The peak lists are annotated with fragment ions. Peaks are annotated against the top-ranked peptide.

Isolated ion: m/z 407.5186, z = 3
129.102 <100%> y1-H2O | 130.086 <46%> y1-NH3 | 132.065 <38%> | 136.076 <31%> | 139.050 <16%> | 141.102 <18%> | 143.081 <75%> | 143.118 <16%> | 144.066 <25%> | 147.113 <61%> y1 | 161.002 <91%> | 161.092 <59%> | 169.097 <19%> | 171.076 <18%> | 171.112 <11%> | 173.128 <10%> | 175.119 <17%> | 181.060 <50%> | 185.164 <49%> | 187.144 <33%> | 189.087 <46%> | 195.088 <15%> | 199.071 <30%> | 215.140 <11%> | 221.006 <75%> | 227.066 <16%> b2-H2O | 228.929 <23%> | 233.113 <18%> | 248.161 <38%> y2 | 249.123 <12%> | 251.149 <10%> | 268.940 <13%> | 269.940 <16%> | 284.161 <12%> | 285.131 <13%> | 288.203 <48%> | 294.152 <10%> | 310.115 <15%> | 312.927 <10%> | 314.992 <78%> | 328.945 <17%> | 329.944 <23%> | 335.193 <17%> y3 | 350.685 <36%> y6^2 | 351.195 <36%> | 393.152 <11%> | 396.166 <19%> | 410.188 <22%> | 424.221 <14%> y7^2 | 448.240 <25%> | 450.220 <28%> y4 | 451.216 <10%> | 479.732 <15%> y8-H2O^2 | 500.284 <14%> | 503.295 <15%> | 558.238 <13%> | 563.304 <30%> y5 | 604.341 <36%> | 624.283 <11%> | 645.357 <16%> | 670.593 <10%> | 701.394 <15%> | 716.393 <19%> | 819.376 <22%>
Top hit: EDEFHIDSTK, very strong, 99%
Mods: none
Calculated mass: 1219.5357 Da
Precursor mass error: -1.4 ppm
Matched intensity: 23%
Backbone bonds with an ion: 7 of 9
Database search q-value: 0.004
Measured neutral mass: 1219.534 Da
Residues the ladder does not order: E1-E3

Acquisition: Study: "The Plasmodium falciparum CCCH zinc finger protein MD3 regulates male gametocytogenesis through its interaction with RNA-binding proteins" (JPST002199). BioID proximity labelling in gametocytes, streptavidin enrichment of biotinylated proteins, then LC-MS/MS proteomics. The sample: organism: Plasmodium falciparum. The peptides come from proteins digested with trypsin. Method used for fragmentation: HCD.